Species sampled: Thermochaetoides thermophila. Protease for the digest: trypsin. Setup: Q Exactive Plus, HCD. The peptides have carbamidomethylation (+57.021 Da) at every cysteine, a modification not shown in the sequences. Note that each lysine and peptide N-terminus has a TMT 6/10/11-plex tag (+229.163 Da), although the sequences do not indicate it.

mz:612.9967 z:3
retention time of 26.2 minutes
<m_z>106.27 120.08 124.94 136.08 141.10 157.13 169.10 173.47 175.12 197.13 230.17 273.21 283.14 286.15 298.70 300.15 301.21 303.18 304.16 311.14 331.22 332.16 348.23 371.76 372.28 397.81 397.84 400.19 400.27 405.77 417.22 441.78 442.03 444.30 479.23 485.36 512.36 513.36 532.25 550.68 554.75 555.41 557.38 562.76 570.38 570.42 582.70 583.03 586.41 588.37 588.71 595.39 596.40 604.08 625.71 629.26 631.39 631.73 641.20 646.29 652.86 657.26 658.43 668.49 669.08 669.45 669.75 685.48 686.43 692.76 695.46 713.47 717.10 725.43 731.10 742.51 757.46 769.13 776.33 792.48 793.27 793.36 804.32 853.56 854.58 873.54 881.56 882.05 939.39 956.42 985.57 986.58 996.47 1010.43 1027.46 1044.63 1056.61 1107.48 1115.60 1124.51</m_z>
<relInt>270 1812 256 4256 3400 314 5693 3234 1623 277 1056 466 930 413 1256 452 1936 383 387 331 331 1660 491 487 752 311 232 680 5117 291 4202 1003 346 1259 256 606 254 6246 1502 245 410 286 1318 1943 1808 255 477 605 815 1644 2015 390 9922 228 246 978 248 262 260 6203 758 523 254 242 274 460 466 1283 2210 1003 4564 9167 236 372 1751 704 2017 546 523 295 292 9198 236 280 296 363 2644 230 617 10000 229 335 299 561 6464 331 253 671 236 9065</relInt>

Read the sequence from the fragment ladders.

The neutral mass of the precursor (m/z 612.9967, 3+) is 1835.968 Da.

In the y series, reading runs from the C-terminus and begins at water plus a proton (19.018):
y1 175.12: +156.10 = R
y2 303.18: +128.06 = Q
y3 417.22: +114.04 = N
y4 532.25: +115.03 = D
y5 646.29: +114.04 = N
y6 793.36: +147.07 = F
y7 956.42: +163.06 = Y
y8 1027.46: +71.04 = A
y9 1124.51: +97.05 = P
Taking the last y ion from MH+ leaves 712.47 = a gap of unknown composition

Start at 1.007 (a proton) and follow the b series from the N-terminus:
b1 301.21: +300.20 = A with the terminal +229.16
b2 400.27: +99.06 = V
b3 513.36: +113.09 = L/I
b5 713.47: +200.11 = a gap that may be L/I + S, or T + V (this step gives no order)
b7 881.56: +168.09 = a gap that may be A + P (this step gives no order)
b8 1044.63: +163.07 = Y

Putting the steps together: AVL<gap 200.11>PAYFNDNQR. This is not a full sequence. Leu and Ile weigh the same, so both are written L.

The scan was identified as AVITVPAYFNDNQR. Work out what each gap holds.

200.11: TV, 200.116 by calculation
Its calculated mass is 1835.973 Da, and the precursor gives 1835.968.

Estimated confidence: confident
Marked peaks: 120.08 imm. F, 136.08 imm. Y, 141.10 internal-PA-CO, 169.10 internal-PA, 175.12 y(1), 197.13 internal-VP, 230.17 intact tag, 273.21 a(1), 283.14 internal-YF-CO, 286.15 y(2)-NH3, 301.21 b(1), 303.18 y(2), 311.14 internal-YF, 332.16 internal-PAY, 372.28 a(2), 400.19 y(3)-NH3, 400.27 b(2), 417.22 y(3), 479.23 internal-PAYF, 485.36 a(3), 513.36 b(3), 532.25 y(4), 562.76 y(9)++, 596.40 b(4)-H2O, 629.26 y(5)-NH3, 646.29 y(5), 685.48 a(5), 695.46 b(5)-H2O, 713.47 b(5), 776.33 y(6)-NH3, 793.36 y(6), 881.56 b(7), 939.39 y(7)-NH3, 956.42 y(7), 1010.43 y(8)-NH3, 1027.46 y(8), 1044.63 b(8), 1107.48 y(9)-NH3, 1124.51 y(9)
Probable second peptide in the scan: TLLEAIDAIEPPKRPTDKPLR, 5+, precursor 612.97. Ions: 444.30 b(2), 557.38 b(3), 686.43 b(4), 742.51 y(4), 757.46 b(5), 1056.61 b(8)